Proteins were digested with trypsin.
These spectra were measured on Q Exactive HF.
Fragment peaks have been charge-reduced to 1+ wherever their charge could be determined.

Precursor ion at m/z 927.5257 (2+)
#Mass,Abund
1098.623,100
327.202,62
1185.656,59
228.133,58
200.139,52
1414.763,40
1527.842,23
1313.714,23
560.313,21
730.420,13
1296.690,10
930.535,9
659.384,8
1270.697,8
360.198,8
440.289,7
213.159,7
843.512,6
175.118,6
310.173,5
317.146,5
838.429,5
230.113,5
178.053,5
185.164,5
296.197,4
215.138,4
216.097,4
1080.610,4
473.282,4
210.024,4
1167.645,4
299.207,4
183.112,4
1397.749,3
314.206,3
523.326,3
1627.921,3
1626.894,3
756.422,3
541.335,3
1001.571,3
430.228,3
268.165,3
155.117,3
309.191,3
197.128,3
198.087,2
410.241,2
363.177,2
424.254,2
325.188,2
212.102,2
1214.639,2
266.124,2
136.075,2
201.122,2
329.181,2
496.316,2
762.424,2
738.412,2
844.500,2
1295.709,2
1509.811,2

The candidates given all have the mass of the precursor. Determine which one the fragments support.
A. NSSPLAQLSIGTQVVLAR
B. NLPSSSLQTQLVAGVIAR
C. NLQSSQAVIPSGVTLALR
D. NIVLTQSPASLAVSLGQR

Answer: D, NIVLTQSPASLAVSLGQR.

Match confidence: 99%
Ion assignments: 175.118: y1, 183.112: internal-SL-H2O, 185.164: internal-IV-CO, 197.128: internal-LT-H2O, 198.087: internal-QS-H2O, 200.139: a2, 201.122: internal-SL, 212.102: internal-TQ-H2O, 213.159: internal-IV, 215.138: internal-LT, 216.097: internal-QS, 228.133: b2, 230.113: internal-TQ, 296.197: internal-VLT-H2O, 299.207: a3, 309.191: b3-H2O, 310.173: b3-NH3, 314.206: internal-VLT, 317.146: internal-TQS, 327.202: b3, 360.198: y3, 430.228: internal-LTQS, 440.289: b4, 473.282: y4, 523.326: b5-H2O, 541.335: b5, 560.313: y5, 659.384: y6, 730.420: y7, 738.412: b7-H2O, 756.422: b7, 930.535: y9, 1001.571: y10, 1080.610: y11-H2O, 1098.623: y11, 1167.645: y12-H2O, 1185.656: y12, 1295.709: y13-H2O, 1296.690: y13-NH3, 1313.714: y13, 1414.763: y14, 1527.842: y15